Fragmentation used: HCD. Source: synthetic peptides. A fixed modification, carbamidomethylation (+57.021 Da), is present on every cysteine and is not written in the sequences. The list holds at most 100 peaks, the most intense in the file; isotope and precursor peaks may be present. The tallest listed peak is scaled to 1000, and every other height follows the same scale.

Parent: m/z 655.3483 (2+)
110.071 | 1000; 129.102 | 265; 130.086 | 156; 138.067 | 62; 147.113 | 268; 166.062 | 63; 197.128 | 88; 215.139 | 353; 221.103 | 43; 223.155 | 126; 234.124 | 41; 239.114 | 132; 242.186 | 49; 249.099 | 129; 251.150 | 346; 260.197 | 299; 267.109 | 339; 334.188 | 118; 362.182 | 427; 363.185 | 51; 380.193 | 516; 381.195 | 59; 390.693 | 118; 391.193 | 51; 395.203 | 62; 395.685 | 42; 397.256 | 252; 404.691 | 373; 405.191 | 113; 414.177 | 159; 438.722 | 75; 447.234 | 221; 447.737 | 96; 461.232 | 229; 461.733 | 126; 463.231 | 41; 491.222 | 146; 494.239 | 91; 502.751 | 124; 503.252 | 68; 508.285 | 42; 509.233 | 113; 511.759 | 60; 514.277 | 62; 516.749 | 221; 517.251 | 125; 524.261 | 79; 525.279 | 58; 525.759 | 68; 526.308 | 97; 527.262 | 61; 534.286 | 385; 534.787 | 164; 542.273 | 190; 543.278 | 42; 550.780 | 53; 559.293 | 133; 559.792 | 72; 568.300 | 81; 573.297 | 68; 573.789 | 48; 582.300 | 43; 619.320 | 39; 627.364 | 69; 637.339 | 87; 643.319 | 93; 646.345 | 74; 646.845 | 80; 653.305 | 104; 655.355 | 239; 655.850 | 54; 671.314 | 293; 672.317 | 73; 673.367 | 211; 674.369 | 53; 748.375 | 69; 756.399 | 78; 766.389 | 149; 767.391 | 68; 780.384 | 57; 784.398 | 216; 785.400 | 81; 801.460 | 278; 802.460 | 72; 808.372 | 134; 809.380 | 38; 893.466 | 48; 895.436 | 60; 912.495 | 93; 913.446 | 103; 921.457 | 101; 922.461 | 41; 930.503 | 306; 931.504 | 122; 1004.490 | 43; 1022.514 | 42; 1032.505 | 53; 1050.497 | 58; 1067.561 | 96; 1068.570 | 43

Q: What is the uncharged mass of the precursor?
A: It is 1308.682 Da, since (m/z − 1.00728) × 2 gives that value.

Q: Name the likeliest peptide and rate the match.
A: ELHEKFEHLK
ID confidence: almost certain, 99%

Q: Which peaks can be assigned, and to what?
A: 110.071 immonium H, 129.102 y(1)-H2O, 130.086 y(1)-NH3, 147.113 y(1), 215.139 a(2), 223.155 internal LH-CO, 239.114 internal HE-CO, 242.186 y(2)-H2O, 249.099 internal HE-H2O, 251.150 internal LH, 260.197 y(2), 267.109 internal HE, 362.182 b(3)-H2O, 363.185 b(3)-H2O+i, 380.193 b(3), 381.195 b(3)+i, 395.203 internal HEK, 397.256 y(3), 414.177 internal FEH, 491.222 b(4)-H2O, 508.285 y(4)-H2O, 509.233 b(4), 516.749 b(8)-H2O(2+), 517.251 b(8)-H2O(2+)+i, 525.279 y(8)-H2O(2+), 525.759 b(8)(2+), 527.262 internal FEHL, 534.286 y(8)(2+), 534.787 y(8)(2+)+i, 542.273 internal HEKF, 543.278 internal HEKF+i, 573.297 b(9)-H2O(2+), 573.789 b(9)-NH3(2+), 582.300 b(9)(2+), 619.320 b(5)-H2O, 637.339 b(5), 646.345 precursor-H2O(2+), 646.845 precursor-H2O(2+)+i, 673.367 y(5), 674.369 y(5)+i, 756.399 a(6), 766.389 b(6)-H2O, 767.391 b(6)-H2O+i, 784.398 b(6), 785.400 b(6)+i, 801.460 y(6), 802.460 y(6)+i, 895.436 b(7)-H2O, 912.495 y(7)-H2O, 913.446 b(7), 930.503 y(7), 931.504 y(7)+i, 1050.497 b(8), 1067.561 y(8), 1068.570 y(8)+i

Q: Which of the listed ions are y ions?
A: y1, y2, y3, y5, y6, y7 and y8.

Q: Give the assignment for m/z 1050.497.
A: m/z: 1050.497 | Ion: b(8) | Description: the first 8 residues (ELHEKFEH), charge 1+